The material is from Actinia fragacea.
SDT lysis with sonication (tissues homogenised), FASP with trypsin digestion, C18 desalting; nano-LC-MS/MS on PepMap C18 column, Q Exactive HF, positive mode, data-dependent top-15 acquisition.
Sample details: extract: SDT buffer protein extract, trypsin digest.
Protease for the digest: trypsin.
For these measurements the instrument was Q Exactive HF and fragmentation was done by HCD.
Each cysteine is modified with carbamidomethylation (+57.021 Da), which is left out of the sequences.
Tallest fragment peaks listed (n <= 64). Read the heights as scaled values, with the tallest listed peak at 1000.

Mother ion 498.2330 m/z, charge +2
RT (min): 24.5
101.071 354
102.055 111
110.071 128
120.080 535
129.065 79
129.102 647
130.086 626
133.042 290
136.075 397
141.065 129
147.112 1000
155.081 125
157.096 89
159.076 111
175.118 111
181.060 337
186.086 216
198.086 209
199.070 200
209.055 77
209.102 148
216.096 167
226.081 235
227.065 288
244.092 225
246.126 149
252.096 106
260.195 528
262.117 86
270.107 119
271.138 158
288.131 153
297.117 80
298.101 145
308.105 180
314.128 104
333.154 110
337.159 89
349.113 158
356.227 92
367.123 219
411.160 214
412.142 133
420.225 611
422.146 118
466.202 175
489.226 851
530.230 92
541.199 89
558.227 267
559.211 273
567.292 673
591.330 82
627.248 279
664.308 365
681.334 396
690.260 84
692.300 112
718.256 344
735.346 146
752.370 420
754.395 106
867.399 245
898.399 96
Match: QDANFCIK 0.99
Mods: only the fixed ones; Calculated mass: 994.4542 Da; Intensity explained: 70%; Cleavages seen: 7 of 7; Protein: Failed axon connections homolog (LOC116292858, A0A6P8HM51); Residues: 124-131; Neutral mass: 994.451 Da; Stretches of unproven order: none
Peak assignments: a1+ (101.071), Imm-F (120.080), y1-H2O+ (129.102), y1-NH3+ (130.086), Imm-C(cam) (133.042), y1+ (147.112), AN internal (186.086), a2+ (216.096), b2-H2O+ (226.081), b2-NH3+ (227.065), b2+ (244.092), y2+ (260.195), NF internal (262.117), b3-H2O+ (297.117), b3-NH3+ (298.101), FC internal (308.105), ANF internal (333.154), b4-H2O+ (411.160), b4-NH3+ (412.142), y3+ (420.225), NFC internal (422.146), p-H2O++ (489.226), b5-H2O+ (558.227), b5-NH3+ (559.211), y4+ (567.292), y5-NH3+ (664.308), y5+ (681.334), b6-H2O+ (718.256), y6-NH3+ (735.346), y6+ (752.370), y7+ (867.399)